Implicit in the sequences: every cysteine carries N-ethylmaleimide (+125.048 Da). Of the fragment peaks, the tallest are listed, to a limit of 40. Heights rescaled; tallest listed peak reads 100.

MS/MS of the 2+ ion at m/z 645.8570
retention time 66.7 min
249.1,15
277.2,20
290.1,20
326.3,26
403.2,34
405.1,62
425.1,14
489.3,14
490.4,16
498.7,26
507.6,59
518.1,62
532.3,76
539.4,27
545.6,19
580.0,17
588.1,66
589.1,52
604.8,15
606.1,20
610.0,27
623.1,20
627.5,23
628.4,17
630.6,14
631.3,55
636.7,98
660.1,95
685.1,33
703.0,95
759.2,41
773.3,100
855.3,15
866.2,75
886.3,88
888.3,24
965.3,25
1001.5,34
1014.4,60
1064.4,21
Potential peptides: {"IYQIIQEIDR": "confident, 99%"}
Modifications: none | Monoisotopic mass: 1289.6980 Da | Explained intensity: 61% | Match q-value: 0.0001 | Neutral mass: 1289.699 Da
Explained peaks: 773.3: y6, 636.7: precursor-H2O++, 660.1: y5, 886.3: y7, 532.3: y4, 518.1: b4, 405.1: b3, 1014.4: y8, 507.6: y8++, 631.3: b5, 759.2: b6, 1001.5: b8, 403.2: y3, 498.7: y8-H2O++, 888.3: b7, 290.1: y2, 277.2: b2, 490.4: a4, 249.1: a2

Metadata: Digestion of the proteins employed trypsin. The instrument was Orbitrap Fusion Lumos, and the fragmentation method was CID. Fragment masses are of low resolution, good to about 0.5 m/z.